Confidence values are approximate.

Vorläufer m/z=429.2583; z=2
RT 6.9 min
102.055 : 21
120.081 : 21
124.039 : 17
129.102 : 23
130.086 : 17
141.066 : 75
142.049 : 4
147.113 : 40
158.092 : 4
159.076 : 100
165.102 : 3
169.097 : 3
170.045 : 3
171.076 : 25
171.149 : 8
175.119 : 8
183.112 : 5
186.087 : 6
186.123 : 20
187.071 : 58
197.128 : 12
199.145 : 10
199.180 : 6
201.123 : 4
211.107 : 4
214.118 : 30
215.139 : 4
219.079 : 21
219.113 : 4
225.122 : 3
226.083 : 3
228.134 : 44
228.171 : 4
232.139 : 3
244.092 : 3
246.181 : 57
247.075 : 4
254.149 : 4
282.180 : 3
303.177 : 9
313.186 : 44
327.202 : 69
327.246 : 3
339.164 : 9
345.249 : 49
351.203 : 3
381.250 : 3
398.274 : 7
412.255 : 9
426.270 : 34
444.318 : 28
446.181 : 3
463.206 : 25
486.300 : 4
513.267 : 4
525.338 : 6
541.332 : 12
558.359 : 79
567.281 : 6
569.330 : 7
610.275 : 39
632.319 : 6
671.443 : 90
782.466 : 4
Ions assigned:
* 147.113 = y1 +K
* 246.181 = y2 +V
* 345.249 = y3 +V
* 444.318 = y4 +V
* 558.359 = y5 +N
* 671.443 = y6 +I
* 187.071 = b2 +GE
* 513.267 = b5 +INV
* 129.102 = y1-H2O
* 130.086 = y1-NH3
* 228.171 = y2-H2O
* 541.332 = y5-NH3
* 159.076 = a2
* 171.149 = VV-CO internal
* 186.123 = NV-CO internal
* 199.145 = VV internal
* 214.118 = NV internal
* 228.134 = IN internal
* 313.186 = NVV internal
* 327.202 = INV internal
* 412.255 = NVVV internal
* 426.270 = INVV internal
* 102.055 = imm E
Putative IDs:
* GEINVVVK | 0.99
Chemical formula: C38H68N10O12; Error: +0.3 ppm; Share of listed intensity explained: 69%; Bonds covered: 6 of 7; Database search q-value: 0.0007

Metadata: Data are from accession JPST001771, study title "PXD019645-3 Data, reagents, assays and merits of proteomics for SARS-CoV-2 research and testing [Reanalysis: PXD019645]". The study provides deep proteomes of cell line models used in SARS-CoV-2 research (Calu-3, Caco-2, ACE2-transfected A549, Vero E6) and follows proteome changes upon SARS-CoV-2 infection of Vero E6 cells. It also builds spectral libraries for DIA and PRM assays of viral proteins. Sample details: material: cells. Protein digestion was performed with trypsin. Data acquired on Orbitrap Fusion Lumos.